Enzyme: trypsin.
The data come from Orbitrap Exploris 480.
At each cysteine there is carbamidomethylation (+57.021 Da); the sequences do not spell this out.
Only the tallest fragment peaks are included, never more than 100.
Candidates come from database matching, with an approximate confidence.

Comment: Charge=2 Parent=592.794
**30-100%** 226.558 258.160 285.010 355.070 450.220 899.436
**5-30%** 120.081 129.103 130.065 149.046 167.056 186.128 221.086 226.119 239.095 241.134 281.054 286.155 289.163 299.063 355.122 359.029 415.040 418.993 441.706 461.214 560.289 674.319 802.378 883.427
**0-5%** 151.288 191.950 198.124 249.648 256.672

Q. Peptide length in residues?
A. The peptide is 10 residues long.

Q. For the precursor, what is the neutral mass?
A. 1183.573 Da, the result of (m/z minus 1.00728) times 2.

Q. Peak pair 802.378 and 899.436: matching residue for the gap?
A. The gap amounts to 97.058; the matching residue is proline (P) at residue mass 97.053.

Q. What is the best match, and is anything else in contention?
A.
#1 WVPQNVGDNR [firm, 99%]

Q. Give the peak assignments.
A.
258.160 a(2)+
286.155 b(2)+
289.163 y(2)+
441.706 y(8)-NH3++
450.220 y(8)++
461.214 y(4)+
560.289 y(5)+
674.319 y(6)+
802.378 y(7)+
899.436 y(8)+

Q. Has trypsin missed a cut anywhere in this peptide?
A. Zero.

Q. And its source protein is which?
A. Isoleucine--tRNA ligase, cytoplasmic (FOMPIDRAFT_38640, S8DYD4, Fomitopsis schrenkii), residues 440 to 449.